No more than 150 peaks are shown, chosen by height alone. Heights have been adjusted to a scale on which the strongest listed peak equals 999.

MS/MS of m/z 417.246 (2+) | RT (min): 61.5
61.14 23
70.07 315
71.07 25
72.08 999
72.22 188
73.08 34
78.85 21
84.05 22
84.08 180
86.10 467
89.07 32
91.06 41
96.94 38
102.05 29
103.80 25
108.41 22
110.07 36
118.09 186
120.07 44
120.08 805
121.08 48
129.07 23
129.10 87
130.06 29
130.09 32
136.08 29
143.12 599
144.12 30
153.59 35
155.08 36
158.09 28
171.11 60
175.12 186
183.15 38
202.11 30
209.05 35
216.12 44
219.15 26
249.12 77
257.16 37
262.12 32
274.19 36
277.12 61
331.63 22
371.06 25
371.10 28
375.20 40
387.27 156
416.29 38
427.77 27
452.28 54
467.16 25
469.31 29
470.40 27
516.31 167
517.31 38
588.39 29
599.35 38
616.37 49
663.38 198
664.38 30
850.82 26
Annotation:
immonium V: 72.08
immonium F: 120.08
a2: 143.12
immonium L/I: 86.10
y5: 663.38
y1: 175.12
y4: 516.31
y3: 387.27
FE-CO internal: 249.12
FE internal: 277.12
b2: 171.11
immonium F iso1: 121.08
y2-NH3: 257.16
y2: 274.19
immonium V iso1: 73.08
a2 iso1: 144.12
y5 iso1: 664.38
immonium E: 102.05
y1-NH3: 158.09
immonium E-H2O: 84.05
Top candidate: GLFELVR
Posterior probability: 0.99
Modified residues: none | Formula: C39H64N10O10 | Calculated mass: 832.4807 Da | Share of listed intensity explained: 65% | Measured neutral mass: 832.477 Da | Residues whose order the peaks leave open: G1-L2

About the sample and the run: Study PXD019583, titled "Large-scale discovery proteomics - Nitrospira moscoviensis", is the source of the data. The analysed material came from Nitrospira moscoviensis. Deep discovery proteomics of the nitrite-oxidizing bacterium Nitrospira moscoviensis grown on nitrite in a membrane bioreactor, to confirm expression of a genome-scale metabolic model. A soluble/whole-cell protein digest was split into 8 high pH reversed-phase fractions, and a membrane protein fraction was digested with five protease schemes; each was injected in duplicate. Enzymatic digestion was performed using trypsin. Spectra from Q Exactive.